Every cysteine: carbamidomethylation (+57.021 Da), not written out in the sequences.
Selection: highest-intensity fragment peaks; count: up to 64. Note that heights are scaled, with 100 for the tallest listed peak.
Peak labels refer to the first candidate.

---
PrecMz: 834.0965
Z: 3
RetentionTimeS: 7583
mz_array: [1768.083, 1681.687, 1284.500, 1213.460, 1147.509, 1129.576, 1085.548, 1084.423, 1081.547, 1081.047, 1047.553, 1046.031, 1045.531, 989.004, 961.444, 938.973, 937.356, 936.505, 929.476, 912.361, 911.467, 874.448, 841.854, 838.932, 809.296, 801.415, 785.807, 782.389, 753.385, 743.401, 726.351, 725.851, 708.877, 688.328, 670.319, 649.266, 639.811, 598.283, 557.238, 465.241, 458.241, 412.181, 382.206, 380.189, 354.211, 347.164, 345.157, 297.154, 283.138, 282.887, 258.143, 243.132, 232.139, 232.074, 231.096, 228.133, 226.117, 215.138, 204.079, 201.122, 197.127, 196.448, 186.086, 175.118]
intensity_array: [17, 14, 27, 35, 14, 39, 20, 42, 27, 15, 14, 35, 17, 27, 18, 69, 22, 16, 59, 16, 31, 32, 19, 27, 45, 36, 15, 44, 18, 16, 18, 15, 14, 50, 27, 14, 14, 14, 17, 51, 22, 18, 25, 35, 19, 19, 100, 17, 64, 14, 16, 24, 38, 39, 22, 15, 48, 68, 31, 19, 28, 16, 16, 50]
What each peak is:
mz,ion
175.118,y(1)
929.476,y(8)
465.241,y(8)++
639.811,y(11)++
725.851,y(13)++
782.389,y(14)++
838.932,y(15)++
874.448,y(16)++
938.973,y(17)++
1045.531,y(19)++
1081.047,y(20)++
1129.576,y(21)++
753.385,y(21)+++
243.132,b(2)
911.467,y(8)-H2O
215.138,a(2)
283.138,int(PAN)
382.206,int(PANV)
726.351,y(13)++ isotope
1046.031,y(19)++ isotope
1081.547,y(20)++ isotope
Best hit: ELPANVEALLATPHDPLADRSDR
Assignment confidence: almost certain
Elemental formula: C107H174N32O37
Calculated mass: 2499.2718 Da
Error: -1.6 ppm
Matched intensity: 41%
Cleavages seen: 11 of 22
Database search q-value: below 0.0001
From protein: Major vault protein (MVP, A0A671WGR6)
Neutral mass: 2499.268 Da

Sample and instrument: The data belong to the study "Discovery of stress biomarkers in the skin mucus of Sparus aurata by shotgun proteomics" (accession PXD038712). Organism(s): Sparus aurata. Conditions of this sample: material: skin mucus; treatment: hypoxia. Enzyme: trypsin. The experiment used Q Exactive as its mass spectrometer.